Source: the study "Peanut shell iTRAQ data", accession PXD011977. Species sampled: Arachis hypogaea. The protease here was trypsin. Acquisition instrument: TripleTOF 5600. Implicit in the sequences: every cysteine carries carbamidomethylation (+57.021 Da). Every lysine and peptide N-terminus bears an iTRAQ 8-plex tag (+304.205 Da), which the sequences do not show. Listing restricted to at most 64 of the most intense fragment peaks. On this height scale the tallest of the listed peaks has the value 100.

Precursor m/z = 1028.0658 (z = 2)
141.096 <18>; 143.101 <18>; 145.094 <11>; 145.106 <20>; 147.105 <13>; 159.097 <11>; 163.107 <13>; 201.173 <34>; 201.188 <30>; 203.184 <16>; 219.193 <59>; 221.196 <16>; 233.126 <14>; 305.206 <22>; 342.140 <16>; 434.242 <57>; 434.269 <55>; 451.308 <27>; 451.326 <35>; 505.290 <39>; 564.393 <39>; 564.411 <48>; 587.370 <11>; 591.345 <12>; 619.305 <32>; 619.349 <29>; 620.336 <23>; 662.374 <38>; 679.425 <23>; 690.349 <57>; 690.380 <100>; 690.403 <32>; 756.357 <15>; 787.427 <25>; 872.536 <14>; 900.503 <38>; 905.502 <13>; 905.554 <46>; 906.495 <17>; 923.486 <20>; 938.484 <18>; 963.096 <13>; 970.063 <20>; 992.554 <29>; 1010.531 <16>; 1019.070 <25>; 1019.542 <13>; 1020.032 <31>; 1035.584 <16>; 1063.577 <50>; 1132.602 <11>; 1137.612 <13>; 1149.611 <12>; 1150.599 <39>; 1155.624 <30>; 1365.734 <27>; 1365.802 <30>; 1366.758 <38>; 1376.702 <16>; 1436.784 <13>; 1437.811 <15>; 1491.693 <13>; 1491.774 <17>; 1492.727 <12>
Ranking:
1) EANAPIYSPEDLK | very high, 99%
Matched intensity: 37%; Cleavages seen: 10 of 12; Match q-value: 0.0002; Observed mass: 2054.117 Da
Assigned peaks:
y1: 451.326
b2: 505.290
y2: 564.411
a3: 591.345
a4: 662.374
y3: 679.425
b4: 690.380
b5: 787.427
b6: 900.503
y6: 992.554
precursor-H2O^2+: 1019.070
precursor-NH3^2+: 1019.542
b7: 1063.577
b8-H2O: 1132.602
y7-H2O: 1137.612
b8: 1150.599
y7: 1155.624
y9: 1365.734
b10: 1376.702
y10: 1436.784